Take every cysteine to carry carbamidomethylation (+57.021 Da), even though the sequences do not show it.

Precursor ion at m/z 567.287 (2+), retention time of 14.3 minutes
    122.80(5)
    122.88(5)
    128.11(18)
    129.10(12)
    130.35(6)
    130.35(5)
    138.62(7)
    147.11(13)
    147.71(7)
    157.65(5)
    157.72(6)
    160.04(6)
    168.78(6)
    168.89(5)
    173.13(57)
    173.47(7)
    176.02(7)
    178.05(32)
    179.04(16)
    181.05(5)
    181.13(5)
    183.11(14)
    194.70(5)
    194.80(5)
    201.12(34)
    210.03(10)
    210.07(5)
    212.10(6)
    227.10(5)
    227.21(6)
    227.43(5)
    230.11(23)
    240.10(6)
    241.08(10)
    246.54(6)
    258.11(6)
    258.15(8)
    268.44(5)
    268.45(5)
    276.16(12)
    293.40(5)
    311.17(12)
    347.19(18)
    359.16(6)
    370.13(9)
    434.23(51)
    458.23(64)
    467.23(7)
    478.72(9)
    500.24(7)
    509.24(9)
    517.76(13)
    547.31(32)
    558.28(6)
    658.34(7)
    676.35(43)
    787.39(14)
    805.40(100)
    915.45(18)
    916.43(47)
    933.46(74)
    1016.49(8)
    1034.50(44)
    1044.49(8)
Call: VTQEELSAEK - secure
PTMs: none
Molecular formula: C47H80N12O20
Share of listed intensity explained: 75%
Cleavages seen: 9 of 9
Protein's organism: Kuenenia stuttgartiensis
Neutral mass: 1132.559 Da
Labelled peaks:
805.40: y7+
933.46: y8+
458.23: b4+
173.13: a2+
434.23: y4+
916.43: y8-NH3+
1034.50: y9+
676.35: y6+
201.12: b2+
547.31: y5+
230.11: int TQ
347.19: y3+
915.45: y8-H2O+
787.39: b7+
183.11: b2-H2O+
517.76: y9++
147.11: y1+
311.17: b3-H2O+
276.16: y2+
129.10: y1-H2O+
509.24: y9-NH3++
1016.49: y9-H2O+
258.15: y2-H2O+
500.24: int QEEL
467.23: y8++
658.34: y6-H2O+
558.28: parent-H2O++
240.10: int QE-H2O
258.11: int QE
212.10: int TQ-H2O
359.16: int TQE

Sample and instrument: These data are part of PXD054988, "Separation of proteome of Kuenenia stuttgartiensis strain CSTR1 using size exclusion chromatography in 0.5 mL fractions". Species of origin: Candidatus Kuenenia stuttgartensis. Sample details: run type: fraction series; strain: CSTR1; material: cell extract; extract: size exclusion fraction F4 (0.5 mL); fraction: F4. The peptides come from proteins digested with trypsin. How were the spectra acquired? On Orbitrap Fusion, using HCD.